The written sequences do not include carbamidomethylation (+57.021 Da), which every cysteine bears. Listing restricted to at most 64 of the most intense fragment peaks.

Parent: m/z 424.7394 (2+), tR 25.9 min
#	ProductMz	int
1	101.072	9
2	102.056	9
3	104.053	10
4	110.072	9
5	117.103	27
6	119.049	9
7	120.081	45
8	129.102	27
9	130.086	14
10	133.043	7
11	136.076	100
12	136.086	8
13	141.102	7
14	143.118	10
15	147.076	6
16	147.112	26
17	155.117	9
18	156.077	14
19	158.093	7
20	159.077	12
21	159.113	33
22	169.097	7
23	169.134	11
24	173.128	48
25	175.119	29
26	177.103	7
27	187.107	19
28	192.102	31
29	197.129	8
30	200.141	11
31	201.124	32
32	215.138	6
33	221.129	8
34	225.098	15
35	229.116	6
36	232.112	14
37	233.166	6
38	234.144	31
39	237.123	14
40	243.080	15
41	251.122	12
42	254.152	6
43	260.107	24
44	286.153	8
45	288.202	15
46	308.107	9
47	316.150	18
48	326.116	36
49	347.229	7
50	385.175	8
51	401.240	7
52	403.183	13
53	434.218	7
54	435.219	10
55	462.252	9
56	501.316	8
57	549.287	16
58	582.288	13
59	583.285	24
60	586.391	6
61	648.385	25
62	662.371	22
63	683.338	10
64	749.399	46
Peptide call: VSLSDISK (99%)
PTMs: none
Elemental formula: C36H65N9O14
Calculated monoisotopic mass: 847.4651 Da
Matched intensity: 27%
Bond coverage: 7 of 7
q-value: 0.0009
Neutral mass: 847.464 Da
Stretches of unproven order: none
Matched peaks:
m/z 147.112: y1
m/z 234.144: y2
m/z 347.229: y3
m/z 462.252: y4
m/z 549.287: y5
m/z 662.371: y6
m/z 749.399: y7
m/z 187.107: b2
m/z 129.102: y1-H2O
m/z 130.086: y1-NH3
m/z 169.097: b2-H2O
m/z 159.113: a2
m/z 316.150: internal LSD
m/z 403.183: internal SLSD

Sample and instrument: Protease used: trypsin. Instrument: Q Exactive HF, HCD.